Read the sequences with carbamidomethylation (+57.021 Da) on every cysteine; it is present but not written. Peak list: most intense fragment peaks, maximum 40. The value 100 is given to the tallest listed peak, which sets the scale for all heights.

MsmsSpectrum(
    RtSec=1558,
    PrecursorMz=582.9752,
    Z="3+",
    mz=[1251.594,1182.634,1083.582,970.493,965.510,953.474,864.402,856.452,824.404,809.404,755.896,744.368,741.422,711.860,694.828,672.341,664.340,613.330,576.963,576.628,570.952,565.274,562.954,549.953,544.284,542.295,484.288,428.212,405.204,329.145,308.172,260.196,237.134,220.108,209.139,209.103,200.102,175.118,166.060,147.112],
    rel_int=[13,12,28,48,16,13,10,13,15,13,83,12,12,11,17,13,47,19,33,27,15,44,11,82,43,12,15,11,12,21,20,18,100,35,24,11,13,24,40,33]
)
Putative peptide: VHAEQVLNDKESHIK - 0.99
Modified residues: none; Precursor mass error: -1.3 ppm; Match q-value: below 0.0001; Protein: Melanoma inhibitory activity protein 2 (MIA2, Q96PC5); Species: Homo sapiens; Residues the ladder does not order: E4-Q5, S12-H13
Fragment ions:
147.112,y1+
260.196,y2+
484.288,y4+
613.330,y5+
741.422,y6+
856.452,y7+
970.493,y8+
1083.582,y9+
542.295,y9++
755.896,y13++
549.953,y14+++
237.134,b2+
308.172,b3+
565.274,b5+
664.340,b6+
744.368,b13++
953.474,y8-NH3+
711.860,y12-NH3++
209.139,a2+
209.103,int(HA)
329.145,int(AEQ)
428.212,int(AEQV)

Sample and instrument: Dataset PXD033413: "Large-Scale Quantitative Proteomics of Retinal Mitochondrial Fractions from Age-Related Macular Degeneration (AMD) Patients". Taxon: Homo sapiens. Experimental condition: material: retinal pigment epithelium, organelle-enriched fraction; clinical group: no AMD (Minnesota Grading System stage 1). The digesting enzyme was trypsin. The instrument in this experiment was Orbitrap Fusion Lumos.